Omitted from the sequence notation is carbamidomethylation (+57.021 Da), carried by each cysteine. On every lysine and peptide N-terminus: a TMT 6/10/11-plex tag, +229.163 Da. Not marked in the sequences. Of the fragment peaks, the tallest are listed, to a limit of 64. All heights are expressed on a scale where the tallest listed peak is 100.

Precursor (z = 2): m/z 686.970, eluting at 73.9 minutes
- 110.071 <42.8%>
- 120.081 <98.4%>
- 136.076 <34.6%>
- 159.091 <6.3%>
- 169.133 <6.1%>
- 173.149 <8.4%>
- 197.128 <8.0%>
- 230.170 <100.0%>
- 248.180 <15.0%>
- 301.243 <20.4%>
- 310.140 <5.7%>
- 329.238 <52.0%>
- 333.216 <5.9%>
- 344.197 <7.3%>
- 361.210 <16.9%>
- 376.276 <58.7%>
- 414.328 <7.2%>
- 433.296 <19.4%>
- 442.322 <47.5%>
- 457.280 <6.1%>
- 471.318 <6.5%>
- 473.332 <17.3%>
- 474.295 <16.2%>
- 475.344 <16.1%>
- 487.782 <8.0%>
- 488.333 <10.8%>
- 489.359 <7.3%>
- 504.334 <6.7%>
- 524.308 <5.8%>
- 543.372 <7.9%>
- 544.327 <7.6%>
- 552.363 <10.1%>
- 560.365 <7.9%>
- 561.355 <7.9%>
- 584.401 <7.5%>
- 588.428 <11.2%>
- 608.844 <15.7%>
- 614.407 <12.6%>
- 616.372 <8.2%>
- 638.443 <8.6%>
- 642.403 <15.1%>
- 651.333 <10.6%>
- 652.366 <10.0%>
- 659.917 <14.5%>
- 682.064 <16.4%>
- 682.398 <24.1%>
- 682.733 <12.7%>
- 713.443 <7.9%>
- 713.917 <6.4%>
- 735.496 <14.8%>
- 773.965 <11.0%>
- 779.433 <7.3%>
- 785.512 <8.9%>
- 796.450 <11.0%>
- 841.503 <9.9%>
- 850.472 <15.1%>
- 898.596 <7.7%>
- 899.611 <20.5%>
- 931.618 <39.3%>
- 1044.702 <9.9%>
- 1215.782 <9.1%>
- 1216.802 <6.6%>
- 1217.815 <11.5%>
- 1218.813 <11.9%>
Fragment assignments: 120.081 is imm(F) | 230.170 is whole tag | 301.243 is a1 | 329.238 is b1 | 344.197 is internal-PVF | 376.276 is y1 | 414.328 is a2 | 442.322 is b2 | 457.280 is internal-LPVF | 475.344 is y2 | 588.428 is y3 | 638.443 is b4 | 735.496 is y4 | 785.512 is b5 | 898.596 is b6 | 931.618 is y6 | 1044.702 is y7
Ranked matches:
1. VLPVFLVK | 99%
Molecular formula: C63[13C]8H119N11[15N]2O13 | Intensity explained: 48% | Bond coverage: 6 of 7 | Order not fixed by the main ion series: P3-V4

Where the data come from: Organism of origin: Mus musculus. Digestion protease: trypsin. Acquisition: HCD on Orbitrap Exploris 240.